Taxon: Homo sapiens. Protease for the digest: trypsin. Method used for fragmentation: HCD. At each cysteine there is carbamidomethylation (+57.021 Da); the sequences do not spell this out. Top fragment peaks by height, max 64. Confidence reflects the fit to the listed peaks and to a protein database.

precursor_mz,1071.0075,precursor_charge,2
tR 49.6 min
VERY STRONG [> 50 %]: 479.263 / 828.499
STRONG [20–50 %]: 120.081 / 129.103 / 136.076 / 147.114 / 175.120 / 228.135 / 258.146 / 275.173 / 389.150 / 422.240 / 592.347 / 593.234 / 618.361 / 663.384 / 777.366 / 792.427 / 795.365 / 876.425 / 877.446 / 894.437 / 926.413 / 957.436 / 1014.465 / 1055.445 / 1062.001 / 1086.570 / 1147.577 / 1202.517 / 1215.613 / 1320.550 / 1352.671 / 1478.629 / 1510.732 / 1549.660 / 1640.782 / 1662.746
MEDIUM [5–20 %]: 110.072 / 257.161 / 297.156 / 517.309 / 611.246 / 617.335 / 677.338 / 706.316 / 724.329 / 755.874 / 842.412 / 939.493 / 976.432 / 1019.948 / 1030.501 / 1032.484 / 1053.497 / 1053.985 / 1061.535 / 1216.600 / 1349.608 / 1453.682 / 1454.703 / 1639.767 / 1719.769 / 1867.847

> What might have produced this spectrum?
IN(deam)CLEGTHEFFEAIGFQK
Match confidence: firm

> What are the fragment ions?
mz,ion
479.263,y4+
389.150,b3+
1062.001,p-H2O++
1352.671,y11+
592.347,y5+
1510.732,y13+
663.384,y6+
1055.445,b9+
258.146,y2-NH3+
1086.570,y9+
1549.660,b13+
1215.613,y10+
120.081,imm(F)
129.103,y1-H2O+
1662.746,b14+
275.173,y2+
147.114,y1+
926.413,b8+
422.240,y3+
1640.782,y14+ 13C
1478.629,b12+
792.427,y7+
1014.465,y17++
1202.517,b10+
939.493,y8+
1639.767,y14+
257.161,y2-H2O+
110.072,imm(H)
1719.769,b15+
1349.608,b11+
755.874,y13++